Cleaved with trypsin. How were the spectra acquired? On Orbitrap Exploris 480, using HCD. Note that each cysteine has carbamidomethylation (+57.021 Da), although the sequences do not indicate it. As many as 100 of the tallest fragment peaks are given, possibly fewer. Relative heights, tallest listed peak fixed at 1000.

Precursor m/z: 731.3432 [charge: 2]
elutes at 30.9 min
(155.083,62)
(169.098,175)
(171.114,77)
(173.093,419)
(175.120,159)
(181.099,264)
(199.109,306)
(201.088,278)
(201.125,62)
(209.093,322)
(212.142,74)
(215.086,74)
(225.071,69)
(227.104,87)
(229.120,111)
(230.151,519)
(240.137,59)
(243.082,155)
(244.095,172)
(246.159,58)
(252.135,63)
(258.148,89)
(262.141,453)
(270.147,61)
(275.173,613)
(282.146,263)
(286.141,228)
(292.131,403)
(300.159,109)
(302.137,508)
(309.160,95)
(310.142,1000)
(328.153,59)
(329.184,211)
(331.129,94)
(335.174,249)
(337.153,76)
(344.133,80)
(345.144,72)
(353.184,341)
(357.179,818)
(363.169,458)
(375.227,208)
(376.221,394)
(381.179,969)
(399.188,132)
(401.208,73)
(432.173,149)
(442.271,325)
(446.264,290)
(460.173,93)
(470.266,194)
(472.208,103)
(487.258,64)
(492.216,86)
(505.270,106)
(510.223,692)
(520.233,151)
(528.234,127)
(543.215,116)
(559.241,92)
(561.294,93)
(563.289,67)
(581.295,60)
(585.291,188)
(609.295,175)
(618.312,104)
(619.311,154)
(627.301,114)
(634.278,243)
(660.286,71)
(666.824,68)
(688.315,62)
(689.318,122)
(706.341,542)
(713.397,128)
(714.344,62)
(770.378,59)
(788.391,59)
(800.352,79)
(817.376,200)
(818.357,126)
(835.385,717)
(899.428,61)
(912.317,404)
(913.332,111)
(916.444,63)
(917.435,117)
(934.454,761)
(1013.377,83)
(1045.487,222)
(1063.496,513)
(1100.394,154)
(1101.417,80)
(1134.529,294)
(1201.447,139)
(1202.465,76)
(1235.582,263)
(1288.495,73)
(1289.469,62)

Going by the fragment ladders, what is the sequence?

For the precursor at m/z 731.3432 in charge state 2+, the neutral mass is 1460.672 Da.

Here is the y series, read from the C-terminus and starting from water plus a proton (19.018):
y2 275.173: +256.155 = a gap, perhaps K + Q
y3 376.221: +101.048 = T
y4 505.270: +129.049 = E
y5 619.311: +114.041 = N
y6 706.341: +87.030 = S
y7 835.385: +129.044 = E
y8 934.454: +99.069 = V
y9 1063.496: +129.042 = E
y10 1134.529: +71.033 = A
y11 1235.582: +101.053 = T
The whole peptide (MH+) lies 226.10 above the last y ion, matching a gap, perhaps E + P

Here is the b series, read from the N-terminus and starting from a proton (1.007):
b2 227.104: +226.097 = a gap, perhaps E + P
b3 328.153: +101.049 = T
b4 399.188: +71.035 = A
b5 528.234: +129.046 = E
b6 627.301: +99.067 = V

So far the sequence reads [226.097]TAEVESNET[256.155], with masses in place of the unread parts.

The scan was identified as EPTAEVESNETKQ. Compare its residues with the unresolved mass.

EP weighs 226.095, for the gap of 226.097.
KQ weighs 256.154, for the gap of 256.155.
Peptide mass: 1460.663 Da (calculated).

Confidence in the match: 0.99
Fragment annotation: 310.142 (b3-H2O) | 381.179 (b4-H2O) | 934.454 (y8) | 835.385 (y7) | 510.223 (b5-H2O) | 275.173 (y2) | 706.341 (y6) | 230.151 (int. TK) | 1063.496 (y9) | 302.137 (int. TAE) | 173.093 (int. TA) | 376.221 (y3) | 209.093 (b2-H2O) | 199.109 (a2) | 1134.529 (y10) | 201.088 (int. AE) | 1235.582 (y11) | 1045.487 (y9-H2O) | 817.376 (y7-H2O) | 609.295 (b6-H2O) | 244.095 (int. NE) | 619.311 (y5) | 432.173 (int. SNET) | 399.188 (b4) | 528.234 (b5) | 818.357 (y7-NH3) | 689.318 (y6-NH3) | 917.435 (y8-NH3) | 627.301 (b6) | 229.120 (int. EV) | 300.159 (a3) | 505.270 (y4) | 331.129 (int. ESN) | 460.173 (int. ESNE) | 258.148 (y2-NH3) | 227.104 (b2) | 212.142 (int. TK-H2O) | 401.208 (int. TAEV) | 345.144 (int. NET) | 666.824 (y12++) | 487.258 (y4-H2O) | 252.135 (int. PTA-H2O) | 916.444 (y8-H2O) | 155.083 (int. TA-H2O) | 201.125 (int. EV-CO) | 270.147 (int. PTA) | 328.153 (b3)